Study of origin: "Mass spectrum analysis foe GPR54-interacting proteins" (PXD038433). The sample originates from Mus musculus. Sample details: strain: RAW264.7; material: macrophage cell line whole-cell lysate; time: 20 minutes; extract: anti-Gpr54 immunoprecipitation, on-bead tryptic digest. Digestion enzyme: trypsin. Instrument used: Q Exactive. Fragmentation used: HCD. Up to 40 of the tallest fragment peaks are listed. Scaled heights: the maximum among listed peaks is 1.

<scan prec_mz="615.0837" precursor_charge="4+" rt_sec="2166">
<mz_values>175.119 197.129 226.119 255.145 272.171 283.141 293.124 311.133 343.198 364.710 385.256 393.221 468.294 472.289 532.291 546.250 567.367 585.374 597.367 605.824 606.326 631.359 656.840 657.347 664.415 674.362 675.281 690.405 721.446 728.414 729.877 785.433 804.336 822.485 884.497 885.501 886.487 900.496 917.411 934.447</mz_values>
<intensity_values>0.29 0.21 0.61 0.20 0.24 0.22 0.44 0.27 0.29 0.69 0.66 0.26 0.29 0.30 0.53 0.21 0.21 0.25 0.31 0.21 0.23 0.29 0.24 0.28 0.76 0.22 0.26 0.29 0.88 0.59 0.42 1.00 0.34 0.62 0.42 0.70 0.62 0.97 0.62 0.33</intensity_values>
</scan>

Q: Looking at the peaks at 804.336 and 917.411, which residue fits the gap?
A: The residue matching the gap of 113.075 is leucine or isoleucine (L/I), residue mass 113.084.

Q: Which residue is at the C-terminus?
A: That is arginine (R).

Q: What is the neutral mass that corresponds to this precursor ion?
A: 2456.306 Da, which is the difference m/z − 1.00728 multiplied by 4.

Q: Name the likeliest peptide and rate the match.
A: KGDSSAEELKLATQLTGPVM(+15.99)PIR
Conf.: near certain, 98%

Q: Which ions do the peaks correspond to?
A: 175.119 is y1, 197.129 is int PV, 283.141 is b3-H2O, 343.198 is int TQL, 364.710 is y6 2+, 385.256 is y3, 393.221 is y7 2+, 468.294 is y4-CH4SO, 532.291 is y4, 546.250 is b6, 631.359 is y5, 656.840 is b13-H2O 2+, 657.347 is b13-H2O 2+ iso1, 664.415 is y6-CH4SO, 728.414 is y6, 729.877 is b14 2+, 785.433 is y7, 804.336 is b8, 822.485 is y8-CH4SO, 886.487 is y8, 917.411 is b9

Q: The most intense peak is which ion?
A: The peak at m/z 785.433 is the ion y7, which here means the last 7 residues (GPVMPIR), charge 1+.

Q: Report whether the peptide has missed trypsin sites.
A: Yes, 2: after K1 and K10.